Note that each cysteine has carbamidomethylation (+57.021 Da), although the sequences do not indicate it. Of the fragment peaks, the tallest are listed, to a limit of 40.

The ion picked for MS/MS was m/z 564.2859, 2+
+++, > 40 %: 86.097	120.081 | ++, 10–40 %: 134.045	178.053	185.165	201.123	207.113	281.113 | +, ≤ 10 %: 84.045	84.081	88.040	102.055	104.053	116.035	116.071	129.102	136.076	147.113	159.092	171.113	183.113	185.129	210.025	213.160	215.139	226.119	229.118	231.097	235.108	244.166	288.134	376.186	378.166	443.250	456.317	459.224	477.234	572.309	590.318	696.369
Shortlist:
#1 IVTEFVASFD | confident
Precursor mass error: +2.3 ppm | Intensity explained: 81% | Observed mass: 1126.557 Da | Residues the ladder does not order: I1-V2, T3-E4, V6-S8
Identified fragments:
imm E-H2O	84.045
imm L/I	86.097
imm D	88.040
imm E	102.055
y(1)-H2O	116.035
imm F	120.081
y(1)	134.045
int VA	171.113
int VT-H2O	183.113
a(2)	185.165
int VT	201.123
int SF-CO	207.113
b(2)	213.160
int TE	231.097
int SF	235.108
y(2)	281.113
int EFV	376.186
int TEF	378.166
b(4)	443.250
int VTEF	477.234
b(5)-H2O	572.309
b(5)	590.318

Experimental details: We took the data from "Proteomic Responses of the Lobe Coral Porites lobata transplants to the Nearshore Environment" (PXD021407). Organism: Porites lobata. Conditions of this sample: material: coral fragment; extract: host S9 post-mitochondrial protein fraction, tryptic digest. The protease used was trypsin. Spectra were acquired by HCD fragmentation; the instrument was Q Exactive.